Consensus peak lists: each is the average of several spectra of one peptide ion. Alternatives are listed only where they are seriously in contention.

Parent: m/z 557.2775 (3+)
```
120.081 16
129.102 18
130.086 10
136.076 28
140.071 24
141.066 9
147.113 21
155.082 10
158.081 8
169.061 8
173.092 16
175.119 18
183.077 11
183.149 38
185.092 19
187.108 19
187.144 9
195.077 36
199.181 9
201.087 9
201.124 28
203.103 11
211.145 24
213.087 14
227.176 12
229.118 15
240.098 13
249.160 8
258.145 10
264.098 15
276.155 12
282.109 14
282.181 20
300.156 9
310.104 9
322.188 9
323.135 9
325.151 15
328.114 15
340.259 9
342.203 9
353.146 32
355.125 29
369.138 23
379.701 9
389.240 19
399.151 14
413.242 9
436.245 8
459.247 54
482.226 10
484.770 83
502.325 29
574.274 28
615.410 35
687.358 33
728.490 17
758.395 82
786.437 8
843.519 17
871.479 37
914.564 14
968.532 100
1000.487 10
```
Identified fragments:
175.119 → y1 +R
322.188 → y2 +F
459.247 → y3 +H
574.274 → y4 +D
687.358 → y5 +I
758.395 → y6 +A
379.701 → y6²⁺
871.479 → y7 +L
436.245 → y7²⁺
968.532 → y8 +P
484.770 → y8²⁺
213.087 → b2-H2O
328.114 → b3-H2O
399.151 → b4-H2O
203.103 → a2
183.149 → internal PL-CO
201.124 → internal ID-CO
211.145 → internal PL
229.118 → internal ID
282.181 → internal PLA
300.156 → internal AID
413.242 → internal LAID
120.081 → imm F
Candidate: ETS(+27.99)AADVPLAIDHFR, probability 0.90; alternatively (+27.99)-ETSAADVPLAIDHFR, probability 0.05
These differ only in where the modification sits.
Modified residues: formylation on S3 | Molecular formula: C73H112N20O25 | Theoretical neutral mass: 1668.8107 Da | Organism: Escherichia coli

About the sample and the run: Sample origin: Escherichia coli. MS2 fragmentation method: HCD.